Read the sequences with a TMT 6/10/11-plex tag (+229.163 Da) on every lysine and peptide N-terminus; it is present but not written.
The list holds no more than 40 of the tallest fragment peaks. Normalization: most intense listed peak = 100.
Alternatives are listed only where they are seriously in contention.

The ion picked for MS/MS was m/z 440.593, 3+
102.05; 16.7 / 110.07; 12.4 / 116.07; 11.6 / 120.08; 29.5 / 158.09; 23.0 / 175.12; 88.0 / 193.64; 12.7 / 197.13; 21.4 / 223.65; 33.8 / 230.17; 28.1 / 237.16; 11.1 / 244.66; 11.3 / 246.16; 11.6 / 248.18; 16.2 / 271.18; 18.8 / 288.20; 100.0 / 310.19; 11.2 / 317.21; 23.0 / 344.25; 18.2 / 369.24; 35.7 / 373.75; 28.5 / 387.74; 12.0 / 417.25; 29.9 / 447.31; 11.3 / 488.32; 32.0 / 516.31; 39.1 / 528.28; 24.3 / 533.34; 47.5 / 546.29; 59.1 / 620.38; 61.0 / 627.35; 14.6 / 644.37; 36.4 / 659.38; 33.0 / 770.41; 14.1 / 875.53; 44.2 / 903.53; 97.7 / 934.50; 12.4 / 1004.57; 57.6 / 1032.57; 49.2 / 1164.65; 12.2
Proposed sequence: RFQLEELR
Match probability: 0.99
Modifications: only the fixed ones; Calculated mass: 1318.7560 Da; Explained intensity: 70%; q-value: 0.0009; From protein: Ataxin 2 like (ATXN2L, A0A8C0R9B6); Protein positions: 542-549; Species: Canis lupus; Observed mass: 1318.757 Da
Matched peaks: 102.05 [E immonium]; 120.08 [F immonium]; 158.09 [y1-NH3]; 175.12 [y1]; 193.64 [b1²⁺]; 230.17 [intact tag]; 271.18 [y2-NH3]; 288.20 [y2]; 387.74 [b4²⁺]; 417.25 [y3]; 516.31 [b2-NH3]; 528.28 [y4-H2O]; 533.34 [b2]; 546.29 [y4]; 644.37 [b3-NH3]; 659.38 [y5]; 770.41 [y6-NH3]; 875.53 [a5]; 903.53 [b5]; 934.50 [y7]; 1004.57 [a6]; 1032.57 [b6]

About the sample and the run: Species sampled: Canis lupus familiaris. The sample: strain: MDCK-II. The proteins were cleaved with trypsin. For these measurements the instrument was Orbitrap Fusion Lumos.